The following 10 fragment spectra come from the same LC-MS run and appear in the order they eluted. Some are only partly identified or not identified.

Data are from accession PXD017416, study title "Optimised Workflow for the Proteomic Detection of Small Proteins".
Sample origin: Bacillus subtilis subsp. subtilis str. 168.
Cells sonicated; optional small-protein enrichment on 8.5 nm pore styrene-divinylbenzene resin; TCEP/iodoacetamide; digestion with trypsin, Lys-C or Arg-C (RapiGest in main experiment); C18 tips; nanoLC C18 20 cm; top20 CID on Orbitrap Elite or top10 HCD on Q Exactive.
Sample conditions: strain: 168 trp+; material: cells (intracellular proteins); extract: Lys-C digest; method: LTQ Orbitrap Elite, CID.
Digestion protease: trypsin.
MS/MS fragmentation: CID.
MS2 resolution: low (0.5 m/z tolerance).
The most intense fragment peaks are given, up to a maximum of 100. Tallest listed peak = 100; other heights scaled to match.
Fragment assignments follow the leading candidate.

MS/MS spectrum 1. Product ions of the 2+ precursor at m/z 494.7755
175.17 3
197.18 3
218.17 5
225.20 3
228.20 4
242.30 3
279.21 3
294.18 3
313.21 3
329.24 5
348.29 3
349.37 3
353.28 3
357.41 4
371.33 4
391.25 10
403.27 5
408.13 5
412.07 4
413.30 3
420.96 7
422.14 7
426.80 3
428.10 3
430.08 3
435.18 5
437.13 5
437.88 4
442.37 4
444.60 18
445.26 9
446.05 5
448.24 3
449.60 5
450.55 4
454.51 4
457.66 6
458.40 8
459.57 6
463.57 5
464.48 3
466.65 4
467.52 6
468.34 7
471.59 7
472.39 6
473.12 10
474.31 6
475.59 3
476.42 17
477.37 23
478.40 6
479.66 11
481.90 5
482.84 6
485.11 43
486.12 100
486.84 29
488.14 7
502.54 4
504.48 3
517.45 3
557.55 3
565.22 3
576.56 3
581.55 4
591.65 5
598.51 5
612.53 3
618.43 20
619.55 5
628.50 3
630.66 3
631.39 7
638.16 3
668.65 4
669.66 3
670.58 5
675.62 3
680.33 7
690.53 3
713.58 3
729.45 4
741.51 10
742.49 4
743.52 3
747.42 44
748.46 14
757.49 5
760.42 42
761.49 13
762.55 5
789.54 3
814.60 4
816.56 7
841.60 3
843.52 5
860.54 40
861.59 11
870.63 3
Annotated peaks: 175.17 y1 | 391.25 y3 | 618.43 y5 | 747.42 y6 | 860.54 y7 | 242.30 b2 | 371.33 b3 | 729.45 y6-H2O | 225.20 b2-NH3 | 353.28 b3-H2O | 468.34 b4-NH3 | 486.12 p-H2O^2 | 619.55 y5 13C | 748.46 y6 13C | 861.59 y7 13C
Match: KLENLSER
Confidence: 98%

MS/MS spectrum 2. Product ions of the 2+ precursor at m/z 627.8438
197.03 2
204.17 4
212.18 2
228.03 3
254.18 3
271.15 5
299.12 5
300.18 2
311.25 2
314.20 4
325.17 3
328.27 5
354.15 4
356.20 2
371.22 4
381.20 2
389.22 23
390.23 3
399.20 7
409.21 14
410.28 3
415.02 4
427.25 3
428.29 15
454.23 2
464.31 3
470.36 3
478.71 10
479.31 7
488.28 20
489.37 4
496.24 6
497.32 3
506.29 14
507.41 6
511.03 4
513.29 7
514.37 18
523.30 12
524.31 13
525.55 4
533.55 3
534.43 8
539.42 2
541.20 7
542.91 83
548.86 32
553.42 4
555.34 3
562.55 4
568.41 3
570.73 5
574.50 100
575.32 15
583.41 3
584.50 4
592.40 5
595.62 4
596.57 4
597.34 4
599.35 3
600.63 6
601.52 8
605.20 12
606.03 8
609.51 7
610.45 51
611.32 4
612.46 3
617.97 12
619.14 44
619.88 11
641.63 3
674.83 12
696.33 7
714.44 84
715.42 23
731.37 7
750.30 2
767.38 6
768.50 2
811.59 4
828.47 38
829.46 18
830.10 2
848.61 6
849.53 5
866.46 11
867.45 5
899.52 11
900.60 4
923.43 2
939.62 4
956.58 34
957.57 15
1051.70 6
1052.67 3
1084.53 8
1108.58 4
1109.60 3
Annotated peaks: 389.22 y3 | 488.28 y4 | 714.44 y6 | 828.47 y7 | 899.52 y8 | 956.58 y9 | 478.71 y9^2 | 514.37 y10^2 | 1084.53 y11 | 542.91 y11^2 | 299.12 b4 | 356.20 b5 | 427.25 b6 | 541.20 b7 | 767.38 b9 | 866.46 b10 | 923.43 b11 | 1108.58 b12 | 314.20 y2-H2O | 371.22 y3-H2O | 409.21 b6-H2O | 523.30 b7-H2O | 524.31 b7-NH3 | 271.15 a4 | 328.27 a5 | 619.14 p-H2O^2 | 390.23 y3 13C | 410.28 b6-H2O 13C | 489.37 y4 13C | 715.42 y6 13C | 768.50 b9 13C | 829.46 y7 13C | 867.45 b10 13C | 900.60 y8 13C | 957.57 y9 13C | 1109.60 b12 13C
Match: GLGAGANPEVGK[Carbamidomethyl]K
Confidence: 55%
Close rivals: GLGAGANPEVGKK[Carbamidomethyl] - 15%
Localization is not certain.

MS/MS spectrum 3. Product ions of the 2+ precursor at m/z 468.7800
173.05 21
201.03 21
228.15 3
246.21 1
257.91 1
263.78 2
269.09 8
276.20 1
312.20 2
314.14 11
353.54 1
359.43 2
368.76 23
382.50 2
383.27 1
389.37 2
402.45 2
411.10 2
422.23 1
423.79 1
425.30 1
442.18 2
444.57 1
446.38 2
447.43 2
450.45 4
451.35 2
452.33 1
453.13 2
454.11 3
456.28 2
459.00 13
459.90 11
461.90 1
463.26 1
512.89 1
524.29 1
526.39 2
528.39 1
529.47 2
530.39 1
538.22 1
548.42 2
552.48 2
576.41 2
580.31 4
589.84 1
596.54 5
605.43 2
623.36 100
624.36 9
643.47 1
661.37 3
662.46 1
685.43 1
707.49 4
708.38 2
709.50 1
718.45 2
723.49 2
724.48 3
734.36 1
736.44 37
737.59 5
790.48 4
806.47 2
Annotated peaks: 526.39 y4 | 623.36 y5 | 736.44 y6 | 368.76 y6^2 | 201.03 b2 | 314.14 b3 | 661.37 b6 | 790.48 b7 | 173.05 a2 | 624.36 y5 13C | 662.46 b6 13C | 737.59 y6 13C
Match: SLLPHLEK
Confidence: 99%

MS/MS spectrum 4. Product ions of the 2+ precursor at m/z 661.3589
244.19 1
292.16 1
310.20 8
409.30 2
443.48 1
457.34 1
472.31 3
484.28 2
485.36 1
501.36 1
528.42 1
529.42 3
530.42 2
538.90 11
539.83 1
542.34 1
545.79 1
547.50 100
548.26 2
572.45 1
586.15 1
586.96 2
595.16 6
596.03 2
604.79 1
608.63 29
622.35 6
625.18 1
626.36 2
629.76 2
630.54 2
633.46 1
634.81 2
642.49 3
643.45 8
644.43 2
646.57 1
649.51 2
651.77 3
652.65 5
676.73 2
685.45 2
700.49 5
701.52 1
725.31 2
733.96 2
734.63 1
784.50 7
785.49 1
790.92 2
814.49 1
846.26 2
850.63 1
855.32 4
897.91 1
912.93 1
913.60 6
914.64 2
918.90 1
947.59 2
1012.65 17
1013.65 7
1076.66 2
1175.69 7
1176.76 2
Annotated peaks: 310.20 y2 | 409.30 y3 | 622.35 y5 | 547.50 y9^2 | 472.31 b4 | 700.49 b6 | 913.60 b8 | 1012.65 b9 | 1175.69 b10 | 652.65 p-H2O^2 | 701.52 b6 13C | 914.64 b8 13C | 1013.65 b9 13C | 1176.76 b10 13C
Match: LDSRLDNVVYK
Confidence: 99%

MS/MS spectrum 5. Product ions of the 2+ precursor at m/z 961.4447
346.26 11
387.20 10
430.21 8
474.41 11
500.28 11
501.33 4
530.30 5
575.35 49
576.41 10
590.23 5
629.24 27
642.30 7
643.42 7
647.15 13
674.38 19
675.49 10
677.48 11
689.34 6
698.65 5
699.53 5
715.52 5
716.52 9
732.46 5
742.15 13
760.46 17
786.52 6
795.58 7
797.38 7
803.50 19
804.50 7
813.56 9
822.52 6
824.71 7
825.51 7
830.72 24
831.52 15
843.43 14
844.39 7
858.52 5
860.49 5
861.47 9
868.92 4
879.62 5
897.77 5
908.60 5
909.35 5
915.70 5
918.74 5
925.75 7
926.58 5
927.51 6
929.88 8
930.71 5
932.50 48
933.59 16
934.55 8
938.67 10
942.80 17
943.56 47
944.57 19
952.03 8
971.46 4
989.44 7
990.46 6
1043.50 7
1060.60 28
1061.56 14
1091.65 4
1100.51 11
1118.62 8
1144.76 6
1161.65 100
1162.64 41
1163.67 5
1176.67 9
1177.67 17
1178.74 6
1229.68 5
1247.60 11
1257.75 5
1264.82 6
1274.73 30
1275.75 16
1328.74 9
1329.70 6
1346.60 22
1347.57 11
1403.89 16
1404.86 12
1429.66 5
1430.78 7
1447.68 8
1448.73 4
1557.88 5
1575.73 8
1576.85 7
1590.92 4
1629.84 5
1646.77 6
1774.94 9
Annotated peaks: 346.26 y3 | 474.41 y4 | 575.35 y5 | 674.38 y6 | 803.50 y7 | 932.50 y8 | 1060.60 y9 | 1161.65 y10 | 1274.73 y11 | 1403.89 y12 | 795.58 y14^2 | 647.15 b6 | 760.46 b7 | 861.47 b8 | 989.44 b9 | 1118.62 b10 | 1247.60 b11 | 1346.60 b12 | 1447.68 b13 | 1575.73 b14 | 1646.77 b15 | 1774.94 b16 | 1043.50 y9-NH3 | 1257.75 y11-NH3 | 500.28 b5-H2O | 629.24 b6-H2O | 843.43 b8-H2O | 971.46 b9-H2O | 1100.51 b10-H2O | 1229.68 b11-H2O | 1429.66 b13-H2O | 1430.78 b13-NH3 | 1557.88 b14-H2O | 1629.84 b15-NH3 | 732.46 a7 | 952.03 p-H2O^2 | 576.41 y5 13C | 675.49 y6 13C | 804.50 y7 13C | 933.59 y8 13C | 1061.56 y9 13C | 1162.64 y10 13C | 1275.75 y11 13C | 1347.57 b12 13C | 1404.86 y12 13C | 1448.73 b13 13C | 1576.85 b14 13C
Match: Q[Deamidated]MAGEEITQEEVTQAQK at M+1
Confidence: 90%

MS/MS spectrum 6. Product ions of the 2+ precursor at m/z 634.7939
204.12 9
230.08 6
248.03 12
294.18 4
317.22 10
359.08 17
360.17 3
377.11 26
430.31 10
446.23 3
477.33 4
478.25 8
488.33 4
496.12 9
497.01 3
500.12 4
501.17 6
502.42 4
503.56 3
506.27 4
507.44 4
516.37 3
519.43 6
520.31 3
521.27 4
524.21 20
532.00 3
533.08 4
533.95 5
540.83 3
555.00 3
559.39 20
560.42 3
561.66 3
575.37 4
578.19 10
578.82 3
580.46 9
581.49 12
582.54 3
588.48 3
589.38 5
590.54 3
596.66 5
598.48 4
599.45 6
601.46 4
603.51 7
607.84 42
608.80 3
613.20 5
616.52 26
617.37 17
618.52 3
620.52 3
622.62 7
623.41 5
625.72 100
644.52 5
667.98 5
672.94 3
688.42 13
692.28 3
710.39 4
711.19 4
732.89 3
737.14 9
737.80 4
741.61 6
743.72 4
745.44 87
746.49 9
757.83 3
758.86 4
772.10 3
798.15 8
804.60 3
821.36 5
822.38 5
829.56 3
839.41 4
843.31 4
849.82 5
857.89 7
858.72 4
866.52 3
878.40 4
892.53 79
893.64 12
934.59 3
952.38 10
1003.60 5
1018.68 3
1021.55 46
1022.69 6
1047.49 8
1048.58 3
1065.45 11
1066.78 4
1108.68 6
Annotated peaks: -
Match: no reliable match

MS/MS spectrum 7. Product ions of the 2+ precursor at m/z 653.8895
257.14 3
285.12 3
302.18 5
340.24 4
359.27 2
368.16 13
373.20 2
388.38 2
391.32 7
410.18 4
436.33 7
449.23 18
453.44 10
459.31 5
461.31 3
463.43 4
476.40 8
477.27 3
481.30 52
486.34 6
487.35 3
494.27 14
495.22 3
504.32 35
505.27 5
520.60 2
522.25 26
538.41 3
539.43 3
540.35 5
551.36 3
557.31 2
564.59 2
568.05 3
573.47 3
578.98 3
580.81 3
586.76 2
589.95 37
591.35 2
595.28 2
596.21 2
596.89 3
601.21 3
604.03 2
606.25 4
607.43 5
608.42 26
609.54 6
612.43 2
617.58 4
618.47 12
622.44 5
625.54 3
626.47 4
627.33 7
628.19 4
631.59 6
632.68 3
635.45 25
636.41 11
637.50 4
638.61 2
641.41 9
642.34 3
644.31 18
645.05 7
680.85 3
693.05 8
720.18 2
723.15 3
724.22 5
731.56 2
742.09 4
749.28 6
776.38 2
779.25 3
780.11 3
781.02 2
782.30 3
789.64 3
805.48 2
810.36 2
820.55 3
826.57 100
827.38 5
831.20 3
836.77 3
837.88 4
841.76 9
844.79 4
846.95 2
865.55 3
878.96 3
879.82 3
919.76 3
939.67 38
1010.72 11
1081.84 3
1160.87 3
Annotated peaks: 388.38 y3 | 487.35 y4 | 826.57 y7 | 939.67 y8 | 1010.72 y9 | 589.95 y11^2 | 618.47 y12^2 | 368.16 b5 | 481.30 b6 | 820.55 b9 | 340.24 a5 | 453.44 a6 | 827.38 y7 13C
Match: AGPAALPLEVLQK
Confidence: 99%

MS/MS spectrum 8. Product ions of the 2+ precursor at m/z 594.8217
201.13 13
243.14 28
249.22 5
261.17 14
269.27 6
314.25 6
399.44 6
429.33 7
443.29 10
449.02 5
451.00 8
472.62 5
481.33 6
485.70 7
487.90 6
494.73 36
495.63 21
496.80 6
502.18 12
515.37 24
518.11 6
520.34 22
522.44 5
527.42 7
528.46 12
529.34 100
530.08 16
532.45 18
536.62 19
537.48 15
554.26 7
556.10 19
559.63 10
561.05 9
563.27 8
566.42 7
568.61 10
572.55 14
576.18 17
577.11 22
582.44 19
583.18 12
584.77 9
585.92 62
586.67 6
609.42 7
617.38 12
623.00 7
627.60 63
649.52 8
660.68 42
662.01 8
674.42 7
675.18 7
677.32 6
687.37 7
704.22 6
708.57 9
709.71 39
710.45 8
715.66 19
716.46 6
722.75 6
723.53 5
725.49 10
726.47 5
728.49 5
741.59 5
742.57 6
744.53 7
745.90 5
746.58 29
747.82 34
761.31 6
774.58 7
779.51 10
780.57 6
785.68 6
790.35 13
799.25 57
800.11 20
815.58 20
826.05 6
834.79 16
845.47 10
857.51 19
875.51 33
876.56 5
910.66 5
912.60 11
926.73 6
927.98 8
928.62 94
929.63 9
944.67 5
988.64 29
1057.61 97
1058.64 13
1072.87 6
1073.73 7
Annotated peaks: 261.17 y2 | 617.38 y5 | 746.58 y6 | 875.51 y7 | 988.64 y8 | 494.73 y8^2 | 201.13 b2 | 314.25 b3 | 443.29 b4 | 687.37 b6 | 815.58 b7 | 928.62 b8 | 1057.61 b9 | 529.34 b9^2 | 728.49 y6-H2O | 857.51 y7-H2O | 910.66 b8-H2O | 585.92 p-H2O^2 | 876.56 y7 13C | 929.63 b8 13C | 1058.64 b9 13C
Match: SLLEEDKIEL
Confidence: 99%

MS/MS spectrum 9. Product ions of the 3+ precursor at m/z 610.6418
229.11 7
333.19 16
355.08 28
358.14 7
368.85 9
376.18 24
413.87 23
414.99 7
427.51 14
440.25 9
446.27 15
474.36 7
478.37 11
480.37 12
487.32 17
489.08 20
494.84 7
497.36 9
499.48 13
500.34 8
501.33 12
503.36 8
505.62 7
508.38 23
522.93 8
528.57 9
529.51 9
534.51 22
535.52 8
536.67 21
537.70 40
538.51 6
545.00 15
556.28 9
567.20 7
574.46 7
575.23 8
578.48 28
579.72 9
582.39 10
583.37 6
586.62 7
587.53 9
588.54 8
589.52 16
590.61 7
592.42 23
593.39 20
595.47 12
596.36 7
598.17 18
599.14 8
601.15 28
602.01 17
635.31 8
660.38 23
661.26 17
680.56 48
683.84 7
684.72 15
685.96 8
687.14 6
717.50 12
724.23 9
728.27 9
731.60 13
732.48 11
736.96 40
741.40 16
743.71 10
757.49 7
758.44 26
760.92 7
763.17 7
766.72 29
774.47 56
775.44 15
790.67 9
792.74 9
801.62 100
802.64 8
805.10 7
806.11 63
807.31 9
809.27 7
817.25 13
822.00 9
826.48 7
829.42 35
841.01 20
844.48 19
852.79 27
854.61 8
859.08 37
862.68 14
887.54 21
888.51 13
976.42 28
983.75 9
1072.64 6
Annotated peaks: 333.19 y3 | 480.37 y4 | 595.47 y5 | 758.44 y6 | 829.42 y7 | 976.42 y8 | 489.08 y8^2 | 680.56 y11^2 | 736.96 y12^2 | 801.62 y13^2 | 859.08 y14^2 | 229.11 b2 | 358.14 b3 | 854.61 b7 | 501.33 b8^2 | 1072.64 b9
Match: LN[Deamidated]EIQRVFAYDFEGK
Confidence: 90%

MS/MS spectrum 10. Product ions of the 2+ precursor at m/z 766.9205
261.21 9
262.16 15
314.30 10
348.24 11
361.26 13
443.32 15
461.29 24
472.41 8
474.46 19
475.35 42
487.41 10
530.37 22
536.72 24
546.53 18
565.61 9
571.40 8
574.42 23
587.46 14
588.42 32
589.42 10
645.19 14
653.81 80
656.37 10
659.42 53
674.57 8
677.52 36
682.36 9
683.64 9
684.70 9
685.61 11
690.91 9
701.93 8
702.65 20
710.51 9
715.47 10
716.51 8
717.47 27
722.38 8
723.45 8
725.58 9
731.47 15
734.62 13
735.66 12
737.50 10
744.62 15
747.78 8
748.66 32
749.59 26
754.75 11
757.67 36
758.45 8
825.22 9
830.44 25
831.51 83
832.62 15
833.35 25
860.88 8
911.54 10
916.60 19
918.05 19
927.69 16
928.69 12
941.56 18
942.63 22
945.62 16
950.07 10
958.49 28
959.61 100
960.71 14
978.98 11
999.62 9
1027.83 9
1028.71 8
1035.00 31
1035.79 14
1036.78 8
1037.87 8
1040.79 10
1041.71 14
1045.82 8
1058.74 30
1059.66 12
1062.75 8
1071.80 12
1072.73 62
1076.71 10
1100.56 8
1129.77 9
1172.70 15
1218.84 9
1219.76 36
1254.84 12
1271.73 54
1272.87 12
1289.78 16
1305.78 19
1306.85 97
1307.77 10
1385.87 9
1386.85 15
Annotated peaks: 262.16 y2 | 361.26 y3 | 475.35 y4 | 588.42 y5 | 717.47 y6 | 831.51 y7 | 959.61 y8 | 1072.73 y9 | 1219.76 y10 | 1306.85 y11 | 653.81 y11^2 | 710.51 y12^2 | 314.30 b3 | 461.29 b4 | 574.42 b5 | 945.62 b8 | 1058.74 b9 | 1172.70 b10 | 1271.73 b11 | 1386.85 b12 | 571.40 y5-NH3 | 941.56 y8-H2O | 443.32 b4-H2O | 546.53 a5 | 674.57 a6 | 757.67 p-H2O^2 | 589.42 y5 13C | 832.62 y7 13C | 960.71 y8 13C | 1059.66 b9 13C | 1272.87 b11 13C | 1307.77 y11 13C
Match: LISFLQNELNVN[Deamidated]K
Confidence: 98%